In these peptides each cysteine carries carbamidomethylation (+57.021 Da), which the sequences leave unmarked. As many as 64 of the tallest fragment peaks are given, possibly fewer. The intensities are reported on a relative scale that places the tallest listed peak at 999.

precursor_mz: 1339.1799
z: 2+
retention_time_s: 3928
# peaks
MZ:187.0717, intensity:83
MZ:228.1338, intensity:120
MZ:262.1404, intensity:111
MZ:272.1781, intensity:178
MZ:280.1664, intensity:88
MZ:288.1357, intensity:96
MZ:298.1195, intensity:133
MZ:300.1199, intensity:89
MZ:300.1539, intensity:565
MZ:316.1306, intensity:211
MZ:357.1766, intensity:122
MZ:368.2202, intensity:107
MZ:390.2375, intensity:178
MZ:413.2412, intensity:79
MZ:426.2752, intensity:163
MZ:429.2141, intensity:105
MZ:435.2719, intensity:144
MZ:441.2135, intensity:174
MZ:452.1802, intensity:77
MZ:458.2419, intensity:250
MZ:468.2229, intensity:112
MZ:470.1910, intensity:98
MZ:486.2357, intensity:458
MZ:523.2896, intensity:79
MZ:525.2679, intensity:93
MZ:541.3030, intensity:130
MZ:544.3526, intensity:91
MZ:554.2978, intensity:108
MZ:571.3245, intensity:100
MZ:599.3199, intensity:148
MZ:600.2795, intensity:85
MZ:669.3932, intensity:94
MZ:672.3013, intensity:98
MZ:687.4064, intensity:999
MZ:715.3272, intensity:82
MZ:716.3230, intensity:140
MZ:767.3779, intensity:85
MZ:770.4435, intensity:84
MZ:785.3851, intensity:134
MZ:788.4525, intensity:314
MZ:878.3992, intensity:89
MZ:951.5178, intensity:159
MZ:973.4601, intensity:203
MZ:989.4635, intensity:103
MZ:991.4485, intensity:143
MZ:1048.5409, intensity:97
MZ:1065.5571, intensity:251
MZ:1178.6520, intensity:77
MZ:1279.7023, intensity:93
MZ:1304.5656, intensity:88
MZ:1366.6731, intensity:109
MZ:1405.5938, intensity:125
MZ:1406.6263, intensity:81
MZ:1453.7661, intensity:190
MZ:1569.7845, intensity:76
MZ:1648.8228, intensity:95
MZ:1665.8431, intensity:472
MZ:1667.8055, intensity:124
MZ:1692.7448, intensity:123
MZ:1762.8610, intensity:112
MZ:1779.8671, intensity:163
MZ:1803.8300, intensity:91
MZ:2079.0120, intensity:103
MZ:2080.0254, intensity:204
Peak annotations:
- 262.14: y2
- 390.24: y3
- 687.41: y6
- 788.45: y7
- 951.52: y8
- 1065.56: y9
- 1178.65: y10
- 1279.70: y11
- 1453.77: y13
- 1665.84: y15
- 1779.87: y16
- 2079.01: y19
- 300.15: b3
- 486.24: b4
- 599.32: b5
- 785.39: b7
- 669.39: y6-H2O
- 770.44: y7-H2O
- 1048.54: y9-NH3
- 1648.82: y15-NH3
- 1762.86: y16-NH3
- 468.22: b4-H2O
- 767.38: b7-H2O
- 458.24: a4
- 571.32: a5
- 187.07: internal GE
- 228.13: internal IN
- 288.14: internal EW-CO
- 298.12: internal EW-H2O
- 300.12: internal PDS
- 316.13: internal EW
- 357.18: internal EIN
- 413.24: internal IGEI
- 426.28: internal PSLK
- 429.21: internal LEW
- 541.30: internal PSLKD
- 2080.03: y19 isotope
Rank 1: GLEWIGEINPDSSTINYTPSLKDK
Confidence: near certain
Modified residues: none | Elemental formula: C119H185N29O41 | Calculated mass: 2676.3283 Da | Share of listed intensity explained: 70% | Bond coverage: 15 of 23 | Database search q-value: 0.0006 | Order not fixed by the main ion series: G1-E3, G6-E7, P10-D11, P19-L21, D23-K24

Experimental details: Protein digestion was performed with trypsin. Fragmentation: HCD; instrument: Q Exactive.